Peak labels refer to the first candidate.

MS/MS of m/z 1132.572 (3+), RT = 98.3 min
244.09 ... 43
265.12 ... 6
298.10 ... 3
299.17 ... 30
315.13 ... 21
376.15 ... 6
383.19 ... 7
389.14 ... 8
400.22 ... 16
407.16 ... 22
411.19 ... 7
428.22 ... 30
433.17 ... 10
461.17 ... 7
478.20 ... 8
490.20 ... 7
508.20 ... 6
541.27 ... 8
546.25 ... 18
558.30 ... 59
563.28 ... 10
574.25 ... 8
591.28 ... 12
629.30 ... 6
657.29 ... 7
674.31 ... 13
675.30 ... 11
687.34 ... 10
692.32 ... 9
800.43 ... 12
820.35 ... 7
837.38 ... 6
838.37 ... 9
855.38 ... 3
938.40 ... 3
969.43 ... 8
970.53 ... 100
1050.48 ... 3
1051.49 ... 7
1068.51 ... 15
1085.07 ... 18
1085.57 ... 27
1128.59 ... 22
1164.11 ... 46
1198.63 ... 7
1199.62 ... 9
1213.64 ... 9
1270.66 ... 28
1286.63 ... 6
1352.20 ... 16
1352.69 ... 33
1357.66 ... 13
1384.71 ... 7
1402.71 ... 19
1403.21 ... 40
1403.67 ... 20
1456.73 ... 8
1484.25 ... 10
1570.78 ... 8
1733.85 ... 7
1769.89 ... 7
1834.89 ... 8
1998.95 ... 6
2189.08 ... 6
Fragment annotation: y(5) 558.30 | y(6) 687.34 | y(7) 800.43 | y(9) 970.53 | y(10) 1085.57 | y(11) 1198.63 | y(13) 1384.71 | y(20)++ 1085.07 | y(21)++ 1128.59 | y(22)++ 1164.11 | y(23)++ 1213.64 | y(24)++ 1270.66 | y(25)++ 1352.20 | y(26)++ 1402.71 | y(27)++ 1484.25 | b(3) 299.17 | b(4) 428.22 | b(5) 591.28 | b(6) 692.32 | b(7) 855.38 | b(8) 969.43 | b(9) 1068.51 | y(5)-NH3 541.27 | b(4)-NH3 411.19 | b(5)-NH3 574.25 | b(6)-H2O 674.31 | b(6)-NH3 675.30 | b(7)-H2O 837.38 | b(7)-NH3 838.37 | b(9)-H2O 1050.48 | b(9)-NH3 1051.49 | a(4) 400.22 | a(5) 563.28 | NE internal 244.09 | YT internal 265.12 | ANE internal 315.13 | NEY-H2O internal 389.14 | NEY internal 407.16 | ANEY internal 478.20 | NEYT internal 508.20 | y(25)++ 13C 1352.69 | y(26)++ 13C 1403.21
Rank 1: LANEYTYNVASPFLAAERGELDGIIEPANTR picked at isotope +1 [fairly confident]
Elemental formula: C150H232N40O50
Calculated mass: 3393.6841 Da
Neutral mass: 3394.694 Da (M+1 peak)

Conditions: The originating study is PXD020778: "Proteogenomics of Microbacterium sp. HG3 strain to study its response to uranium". Taxon: Microbacterium sp. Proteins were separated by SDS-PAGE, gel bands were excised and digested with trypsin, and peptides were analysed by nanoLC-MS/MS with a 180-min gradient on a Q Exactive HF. Experimental condition: strain: HG3. Protein cleavage by trypsin. Source instrument: Q Exactive HF.